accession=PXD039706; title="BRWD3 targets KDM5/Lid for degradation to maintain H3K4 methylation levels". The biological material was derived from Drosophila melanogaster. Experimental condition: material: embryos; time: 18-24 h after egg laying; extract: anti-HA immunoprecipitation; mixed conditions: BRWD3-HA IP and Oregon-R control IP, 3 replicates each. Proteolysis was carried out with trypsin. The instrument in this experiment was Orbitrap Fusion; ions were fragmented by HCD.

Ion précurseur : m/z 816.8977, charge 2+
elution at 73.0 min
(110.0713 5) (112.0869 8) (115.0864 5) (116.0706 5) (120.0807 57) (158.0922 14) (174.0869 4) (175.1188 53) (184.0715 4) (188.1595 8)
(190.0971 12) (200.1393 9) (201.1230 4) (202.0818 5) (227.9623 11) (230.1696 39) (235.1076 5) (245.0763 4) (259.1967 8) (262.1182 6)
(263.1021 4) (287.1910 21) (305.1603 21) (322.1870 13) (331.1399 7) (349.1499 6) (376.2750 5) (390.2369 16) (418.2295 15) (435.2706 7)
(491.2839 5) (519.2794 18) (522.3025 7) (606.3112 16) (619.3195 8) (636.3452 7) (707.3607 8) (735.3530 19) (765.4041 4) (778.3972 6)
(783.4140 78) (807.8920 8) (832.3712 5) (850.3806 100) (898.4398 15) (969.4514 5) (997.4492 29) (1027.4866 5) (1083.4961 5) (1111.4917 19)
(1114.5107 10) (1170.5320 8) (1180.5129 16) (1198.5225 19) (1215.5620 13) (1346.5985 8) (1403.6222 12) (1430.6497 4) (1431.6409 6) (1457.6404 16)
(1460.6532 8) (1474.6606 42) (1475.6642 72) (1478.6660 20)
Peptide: (+229.16)-GMTSEDFNSIFR (secure, 99%)
Modified residues: a TMT 6/10/11-plex tag on the N-terminus; Monoisotopic mass: 1631.7816 Da; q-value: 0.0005; Termini: one end was not made by the enzyme
Peak annotations:
* 112.09 = Imm-R-NH3
* 120.08 = Imm-F
* 158.09 = y1-NH3
* 174.09 = internal NS-CO
* 175.12 = y1
* 184.07 = internal NS-H2O
* 201.12 = internal SI
* 202.08 = internal NS
* 230.17 = cleaved tag
* 235.11 = internal DF-CO
* 245.08 = internal ED
* 259.20 = a1
* 262.12 = internal FN
* 263.10 = internal DF
* 287.19 = b1
* 305.16 = y2-NH3
* 322.19 = y2
* 331.14 = internal FNS-H2O
* 349.15 = internal FNS
* 390.24 = a2
* 418.23 = b2
* 435.27 = y3
* 491.28 = a3
* 519.28 = b3
* 522.30 = y4
* 606.31 = b4
* 619.32 = y5-NH3
* 636.35 = y5
* 707.36 = a5
* 735.35 = b5
* 765.40 = y6-H2O
* 783.41 = y6
* 807.89 = precursor-H2O^2+
* 832.37 = b6-H2O
* 850.38 = b6
* 898.44 = y7
* 969.45 = a7
* 997.45 = b7
* 1027.49 = y8
* 1083.50 = a8
* 1111.49 = b8
* 1114.51 = y9
* 1170.53 = a9
* 1180.51 = b9-H2O
* 1198.52 = b9
* 1215.56 = y10
* 1346.60 = y11